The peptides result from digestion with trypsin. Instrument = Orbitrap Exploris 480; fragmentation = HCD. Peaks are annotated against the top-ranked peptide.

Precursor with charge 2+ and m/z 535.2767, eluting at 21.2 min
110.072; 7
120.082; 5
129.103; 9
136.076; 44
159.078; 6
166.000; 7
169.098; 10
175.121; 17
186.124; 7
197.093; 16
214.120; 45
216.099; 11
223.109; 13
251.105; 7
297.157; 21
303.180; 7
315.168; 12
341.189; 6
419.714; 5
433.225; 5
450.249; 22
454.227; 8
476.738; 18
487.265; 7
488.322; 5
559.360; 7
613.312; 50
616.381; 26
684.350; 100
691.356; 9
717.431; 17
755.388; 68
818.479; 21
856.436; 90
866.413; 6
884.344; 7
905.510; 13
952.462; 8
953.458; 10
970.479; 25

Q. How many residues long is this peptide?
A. Residues: 9.

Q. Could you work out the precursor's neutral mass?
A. Multiplying (m/z − 1.00728) by 2 gives a neutral mass of 1068.539 Da.

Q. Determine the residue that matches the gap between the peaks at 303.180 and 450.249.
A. The difference is 147.069, which corresponds to phenylalanine (F), residue mass 147.068.

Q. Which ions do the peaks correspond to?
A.
mz,ion
120.082,F immonium
136.076,Y immonium
175.121,y1
186.124,a2
197.093,b2-NH3
214.120,b2
216.099,internal NT
297.157,b3-H2O
303.180,y2
315.168,b3
419.714,y7-H2O^2
433.225,y3-NH3
450.249,y3
476.738,y8-H2O^2
613.312,y4
684.350,y5
755.388,y6
856.436,y7
952.462,y8-H2O
953.458,y8-NH3
970.479,y8

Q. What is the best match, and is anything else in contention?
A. VNTAAYFQR (0.99)

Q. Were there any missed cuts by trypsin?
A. None.

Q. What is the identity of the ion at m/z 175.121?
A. mz=175.121; ion=y1; description=the last residue (R), charge 1+

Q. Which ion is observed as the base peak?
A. The peak at m/z 684.350 belongs to y5, i.e. the last 5 residues (AYFQR), charge 1+.

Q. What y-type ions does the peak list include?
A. y1, y2, y3, y4, y5, y6, y7 and y8.